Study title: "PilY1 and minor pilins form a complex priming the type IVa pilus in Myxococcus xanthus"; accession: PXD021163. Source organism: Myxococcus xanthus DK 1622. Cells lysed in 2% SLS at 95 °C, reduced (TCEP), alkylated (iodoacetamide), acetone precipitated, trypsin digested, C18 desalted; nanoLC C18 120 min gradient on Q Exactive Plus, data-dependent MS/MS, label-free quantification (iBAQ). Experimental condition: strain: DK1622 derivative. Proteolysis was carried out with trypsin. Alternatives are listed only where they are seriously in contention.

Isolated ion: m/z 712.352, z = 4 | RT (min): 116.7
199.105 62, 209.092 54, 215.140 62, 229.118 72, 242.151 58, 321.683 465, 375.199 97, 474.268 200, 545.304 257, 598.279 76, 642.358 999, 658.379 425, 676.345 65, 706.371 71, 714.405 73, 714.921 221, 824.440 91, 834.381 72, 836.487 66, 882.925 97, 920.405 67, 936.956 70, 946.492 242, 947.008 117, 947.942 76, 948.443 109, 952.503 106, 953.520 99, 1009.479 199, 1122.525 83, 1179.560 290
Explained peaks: 375.199 y3; 474.268 y4; 545.304 y5; 642.358 y6; 321.683 y6²⁺; 1122.525 y10; 1179.560 y11; 947.942 y18²⁺; 199.105 b2; 598.279 b6; 824.440 b8; 952.503 b9; 229.118 LD internal; 242.151 LQ internal; 948.443 y18²⁺ iso1
Proposed sequence: TPGLDNLLQMSGFVGHGFMMAPAVAER
Confidence: 0.90
Modifications: none
Formula: C125H196N34O36S3
Theoretical neutral mass: 2845.3714 Da
Bonds covered: 10 of 26
Protein's organism: Myxococcus xanthus
Observed mass: 2845.379 Da
Stretches of unproven order: T1-P2, G3-N6, M10-H16, F18-A21, A25-R27